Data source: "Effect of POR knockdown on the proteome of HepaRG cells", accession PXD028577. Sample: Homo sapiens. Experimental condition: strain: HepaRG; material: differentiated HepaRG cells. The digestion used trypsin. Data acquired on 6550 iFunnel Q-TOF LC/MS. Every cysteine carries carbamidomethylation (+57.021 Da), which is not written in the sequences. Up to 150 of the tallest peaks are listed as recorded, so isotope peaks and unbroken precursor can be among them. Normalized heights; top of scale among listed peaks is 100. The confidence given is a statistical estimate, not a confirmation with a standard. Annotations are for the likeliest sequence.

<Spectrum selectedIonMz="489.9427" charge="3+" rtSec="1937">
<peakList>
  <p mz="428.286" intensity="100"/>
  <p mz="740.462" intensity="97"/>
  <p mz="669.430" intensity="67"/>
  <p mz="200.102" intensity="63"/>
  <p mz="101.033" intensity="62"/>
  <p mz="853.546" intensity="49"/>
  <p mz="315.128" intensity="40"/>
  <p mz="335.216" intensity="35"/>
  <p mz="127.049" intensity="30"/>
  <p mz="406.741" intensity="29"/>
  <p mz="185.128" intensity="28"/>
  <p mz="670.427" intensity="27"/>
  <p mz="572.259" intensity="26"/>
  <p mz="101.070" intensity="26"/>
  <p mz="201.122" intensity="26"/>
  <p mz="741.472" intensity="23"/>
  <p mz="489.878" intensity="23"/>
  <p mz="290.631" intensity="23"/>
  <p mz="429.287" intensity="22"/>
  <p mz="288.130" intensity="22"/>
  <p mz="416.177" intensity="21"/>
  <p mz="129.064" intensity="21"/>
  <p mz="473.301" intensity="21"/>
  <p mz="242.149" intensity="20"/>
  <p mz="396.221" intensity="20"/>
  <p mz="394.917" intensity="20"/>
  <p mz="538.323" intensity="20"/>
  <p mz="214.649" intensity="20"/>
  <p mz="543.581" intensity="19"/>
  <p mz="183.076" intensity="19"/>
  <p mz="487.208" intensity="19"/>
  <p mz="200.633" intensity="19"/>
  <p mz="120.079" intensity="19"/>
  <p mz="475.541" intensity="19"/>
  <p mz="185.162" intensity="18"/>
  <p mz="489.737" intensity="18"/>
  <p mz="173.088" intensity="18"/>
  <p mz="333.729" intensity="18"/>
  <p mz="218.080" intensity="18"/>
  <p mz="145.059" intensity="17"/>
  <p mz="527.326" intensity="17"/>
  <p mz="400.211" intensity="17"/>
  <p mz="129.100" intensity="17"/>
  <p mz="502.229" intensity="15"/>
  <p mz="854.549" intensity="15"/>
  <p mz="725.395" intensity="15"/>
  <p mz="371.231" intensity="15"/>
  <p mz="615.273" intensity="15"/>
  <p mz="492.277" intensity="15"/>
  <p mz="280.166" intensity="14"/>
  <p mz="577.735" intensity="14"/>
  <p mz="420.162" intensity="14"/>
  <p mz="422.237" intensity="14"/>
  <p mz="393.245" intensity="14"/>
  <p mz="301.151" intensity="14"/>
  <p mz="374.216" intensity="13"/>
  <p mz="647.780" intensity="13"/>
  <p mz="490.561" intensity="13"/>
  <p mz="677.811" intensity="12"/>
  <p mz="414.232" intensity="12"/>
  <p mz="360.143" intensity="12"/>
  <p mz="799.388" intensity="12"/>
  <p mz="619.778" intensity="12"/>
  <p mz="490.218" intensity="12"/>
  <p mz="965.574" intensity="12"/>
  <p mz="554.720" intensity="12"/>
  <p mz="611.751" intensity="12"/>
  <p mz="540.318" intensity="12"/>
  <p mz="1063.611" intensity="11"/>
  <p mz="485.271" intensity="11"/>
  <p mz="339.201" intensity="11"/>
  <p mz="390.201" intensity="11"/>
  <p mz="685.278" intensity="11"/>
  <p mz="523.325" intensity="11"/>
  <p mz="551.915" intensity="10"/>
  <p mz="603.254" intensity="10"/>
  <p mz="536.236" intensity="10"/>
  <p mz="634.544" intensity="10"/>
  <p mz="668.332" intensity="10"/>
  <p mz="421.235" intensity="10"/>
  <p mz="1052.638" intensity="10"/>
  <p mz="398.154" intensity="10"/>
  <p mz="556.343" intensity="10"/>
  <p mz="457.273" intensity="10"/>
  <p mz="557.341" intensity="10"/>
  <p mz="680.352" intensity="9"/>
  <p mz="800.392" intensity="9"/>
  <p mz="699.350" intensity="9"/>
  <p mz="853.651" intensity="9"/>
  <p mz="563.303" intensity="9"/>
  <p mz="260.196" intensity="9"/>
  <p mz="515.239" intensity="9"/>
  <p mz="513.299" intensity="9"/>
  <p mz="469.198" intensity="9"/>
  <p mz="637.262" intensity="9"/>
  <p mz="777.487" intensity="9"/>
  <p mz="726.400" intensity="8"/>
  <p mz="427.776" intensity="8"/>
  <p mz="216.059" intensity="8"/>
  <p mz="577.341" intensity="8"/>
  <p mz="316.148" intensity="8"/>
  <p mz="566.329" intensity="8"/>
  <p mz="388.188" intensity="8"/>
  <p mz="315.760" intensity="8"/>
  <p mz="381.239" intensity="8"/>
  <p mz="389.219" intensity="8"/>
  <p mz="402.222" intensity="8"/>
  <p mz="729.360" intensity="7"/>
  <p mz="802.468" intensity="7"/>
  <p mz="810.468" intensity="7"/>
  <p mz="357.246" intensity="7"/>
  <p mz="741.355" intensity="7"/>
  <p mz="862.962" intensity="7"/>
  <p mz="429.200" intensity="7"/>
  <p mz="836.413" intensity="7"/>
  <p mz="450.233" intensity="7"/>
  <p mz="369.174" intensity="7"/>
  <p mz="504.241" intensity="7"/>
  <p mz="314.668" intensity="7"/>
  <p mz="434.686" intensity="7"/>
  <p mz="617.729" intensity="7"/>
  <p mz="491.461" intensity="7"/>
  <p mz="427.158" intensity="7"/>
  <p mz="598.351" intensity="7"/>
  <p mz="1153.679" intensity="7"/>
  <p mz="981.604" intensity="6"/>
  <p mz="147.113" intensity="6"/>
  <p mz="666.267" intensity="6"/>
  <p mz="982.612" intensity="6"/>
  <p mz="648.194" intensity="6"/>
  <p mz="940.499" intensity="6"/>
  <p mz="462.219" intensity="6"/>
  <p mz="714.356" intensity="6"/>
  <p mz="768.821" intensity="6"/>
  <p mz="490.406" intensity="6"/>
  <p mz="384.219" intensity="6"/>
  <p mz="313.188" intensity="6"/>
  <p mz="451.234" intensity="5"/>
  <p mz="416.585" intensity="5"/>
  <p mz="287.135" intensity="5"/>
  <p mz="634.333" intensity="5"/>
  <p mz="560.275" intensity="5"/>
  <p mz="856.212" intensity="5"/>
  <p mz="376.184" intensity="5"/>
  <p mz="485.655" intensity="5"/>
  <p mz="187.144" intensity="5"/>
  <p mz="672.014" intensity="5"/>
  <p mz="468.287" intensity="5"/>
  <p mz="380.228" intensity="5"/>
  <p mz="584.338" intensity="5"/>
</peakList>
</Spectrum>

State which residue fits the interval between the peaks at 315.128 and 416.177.
Peak-to-peak difference 101.049; matches threonine (T), residue mass 101.048.

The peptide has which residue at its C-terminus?
Lysine, K.

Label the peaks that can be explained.
- y4, 428.286
- y7, 740.462
- y6, 669.430
- b1, 101.033
- y8, 853.546
- b3, 315.128
- y6++, 335.216
- y6 13C, 670.427
- Imm-Q, 101.070
- y7 13C, 741.472
- y4 13C, 429.287
- b4, 416.177
- y4++, 214.649
- b5, 487.208
- y1-H2O, 129.100
- y8 13C, 854.549
- b6, 615.273
- int. TAQ, 301.151
- int. TAQI, 414.232
- b8, 799.388
- int. LQP, 339.201
- y10, 1052.638
- y5, 556.343
- b8 13C, 800.392
- y2, 260.196
- b5-H2O, 469.198
- b2, 216.059
- y11++, 577.341
- int. DVT, 316.148
- y11, 1153.679
- y9, 981.604
- y1, 147.113
- y9 13C, 982.612
- int. AQIA, 384.219
- a3, 287.135

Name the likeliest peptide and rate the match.
(+43.01)-GDVTAQIALQPALK, probability 85%